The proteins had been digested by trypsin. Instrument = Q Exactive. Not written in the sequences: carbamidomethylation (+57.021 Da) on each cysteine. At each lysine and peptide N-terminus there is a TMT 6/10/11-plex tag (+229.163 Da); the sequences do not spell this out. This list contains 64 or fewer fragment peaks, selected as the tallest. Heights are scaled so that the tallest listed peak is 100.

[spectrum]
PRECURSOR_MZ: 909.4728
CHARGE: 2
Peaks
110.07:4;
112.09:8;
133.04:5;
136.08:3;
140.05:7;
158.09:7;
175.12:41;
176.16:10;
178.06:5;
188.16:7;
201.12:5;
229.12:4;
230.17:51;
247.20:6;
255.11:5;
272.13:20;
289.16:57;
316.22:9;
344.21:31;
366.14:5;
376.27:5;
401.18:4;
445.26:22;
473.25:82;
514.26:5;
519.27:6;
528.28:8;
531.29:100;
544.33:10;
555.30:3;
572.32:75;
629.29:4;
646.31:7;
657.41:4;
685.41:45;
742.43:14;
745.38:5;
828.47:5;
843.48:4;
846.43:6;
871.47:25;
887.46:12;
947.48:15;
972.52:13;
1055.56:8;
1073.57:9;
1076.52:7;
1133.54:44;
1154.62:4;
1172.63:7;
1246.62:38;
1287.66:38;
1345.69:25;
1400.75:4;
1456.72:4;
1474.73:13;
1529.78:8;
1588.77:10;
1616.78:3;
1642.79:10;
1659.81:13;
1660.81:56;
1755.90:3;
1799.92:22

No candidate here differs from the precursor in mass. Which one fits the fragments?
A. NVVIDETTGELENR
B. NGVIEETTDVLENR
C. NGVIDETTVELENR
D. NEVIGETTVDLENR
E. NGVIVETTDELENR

The answer is D. The matched b and y ions number 8 for A, 16 for B, 8 for C, 24 for D and 8 for E.

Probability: 99%
Matched peaks:
- y4, 531.29
- b2, 473.25
- b3, 572.32
- y2, 289.16
- whole tag, 230.17
- b4, 685.41
- y10, 1133.54
- y1, 175.12
- b10, 1287.66
- y11, 1246.62
- b1, 344.21
- b6, 871.47
- y12, 1345.69
- a2, 445.26
- y2-NH3, 272.13
- y8, 947.48
- b5, 742.43
- b7, 972.52
- y13, 1474.73
- a3, 544.33
- a1, 316.22
- b8, 1073.57
- b12, 1529.78
- immonium R-NH3, 112.09
- b8-H2O, 1055.56
- y1-NH3, 158.09
- y5, 646.31
- b9, 1172.63
- y9, 1076.52
- y7, 846.43
- y4-NH3, 514.26
- int(TV), 201.12
- y6, 745.38
- b9-H2O, 1154.62
- b11, 1400.75
- a6, 843.48
- y5-NH3, 629.29
- int(EV), 229.12
- a4, 657.41
- y3-NH3, 401.18
- y13-H2O, 1456.72
- b3-NH3, 555.30